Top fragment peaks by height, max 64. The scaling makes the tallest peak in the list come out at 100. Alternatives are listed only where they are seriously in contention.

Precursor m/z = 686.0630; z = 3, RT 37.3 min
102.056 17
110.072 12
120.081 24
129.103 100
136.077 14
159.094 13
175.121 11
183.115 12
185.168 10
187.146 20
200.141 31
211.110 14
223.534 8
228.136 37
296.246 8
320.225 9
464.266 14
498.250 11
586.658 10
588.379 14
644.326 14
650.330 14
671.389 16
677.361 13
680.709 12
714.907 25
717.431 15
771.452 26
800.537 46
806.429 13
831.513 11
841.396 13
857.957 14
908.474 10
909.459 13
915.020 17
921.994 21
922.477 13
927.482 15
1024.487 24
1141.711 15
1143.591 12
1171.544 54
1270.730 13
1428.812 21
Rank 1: LNSSLLSAENNIIVEALKK
Probability: 0.90
Bonds covered: 8 of 18
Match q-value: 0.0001
Protein: Arginine utilization regulatory protein RocR (DEACI_1137, A0A8S0WMF0)
Position in protein: 517-535
Protein's organism: Acididesulfobacillus acetoxydans
Measured neutral mass: 2055.167 Da
Order not shown by the fragments: L1-N2, S3-L5, N10-I12, I13-V14, E15-K19
Fragment matches: 588.379 y_5; 800.537 y_7; 1141.711 y_10; 1270.730 y_11; 671.389 y_12++; 1428.812 y_13; 714.907 y_13++; 771.452 y_14++; 915.020 y_17++; 228.136 b_2; 129.103 y_1-H2O; 211.110 b_2-NH3; 498.250 b_5-NH3; 200.141 a_2; 102.056 Imm-E

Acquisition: Material from Acididesulfobacillus acetoxydans was analysed. Recorded for this sample: strain: DSM 29876; material: cells; medium: anoxic basal medium with glycerol and yeast extract; time: mid-exponential phase; treatment: sulfate as electron acceptor (20 mM sulfate). Protease used: trypsin. Data were collected with HCD fragmentation on Orbitrap Exploris 480.